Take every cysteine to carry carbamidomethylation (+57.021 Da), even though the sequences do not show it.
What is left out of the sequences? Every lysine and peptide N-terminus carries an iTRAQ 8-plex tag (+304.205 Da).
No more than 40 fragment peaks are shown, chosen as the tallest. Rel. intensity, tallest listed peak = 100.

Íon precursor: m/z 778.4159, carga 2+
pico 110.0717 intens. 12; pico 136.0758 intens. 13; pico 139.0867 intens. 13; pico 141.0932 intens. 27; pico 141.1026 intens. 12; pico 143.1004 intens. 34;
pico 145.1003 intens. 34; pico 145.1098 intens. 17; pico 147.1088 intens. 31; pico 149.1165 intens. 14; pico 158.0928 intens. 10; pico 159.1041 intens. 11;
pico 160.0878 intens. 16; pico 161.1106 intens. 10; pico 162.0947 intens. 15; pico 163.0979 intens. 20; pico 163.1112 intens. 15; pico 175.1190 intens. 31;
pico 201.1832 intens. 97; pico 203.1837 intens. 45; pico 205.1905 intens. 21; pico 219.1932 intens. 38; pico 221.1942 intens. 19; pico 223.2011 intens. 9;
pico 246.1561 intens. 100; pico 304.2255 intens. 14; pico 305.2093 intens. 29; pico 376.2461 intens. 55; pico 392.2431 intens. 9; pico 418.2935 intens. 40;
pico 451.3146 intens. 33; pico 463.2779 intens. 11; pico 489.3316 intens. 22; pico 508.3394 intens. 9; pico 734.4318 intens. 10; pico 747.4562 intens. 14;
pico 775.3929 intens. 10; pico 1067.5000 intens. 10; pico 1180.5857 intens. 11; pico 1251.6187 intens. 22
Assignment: ALYETELADAR (0.99)
Modified residues: only the fixed ones
Calculated mass: 1554.8196 Da
Bond coverage: 5 of 10
Marked peaks: immonium Y 136.0758, y1-NH3 158.0928, y1 175.1190, y2 246.1561, b1 376.2461, b2 489.3316, y7 775.3929, y9 1067.5000, y10 1180.5857

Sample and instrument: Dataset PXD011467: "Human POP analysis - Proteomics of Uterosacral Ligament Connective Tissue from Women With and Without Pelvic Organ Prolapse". Species: Homo sapiens. Sample details: material: uterosacral ligament connective tissue. Proteins were cut into peptides with trypsin. MS used: Q Exactive.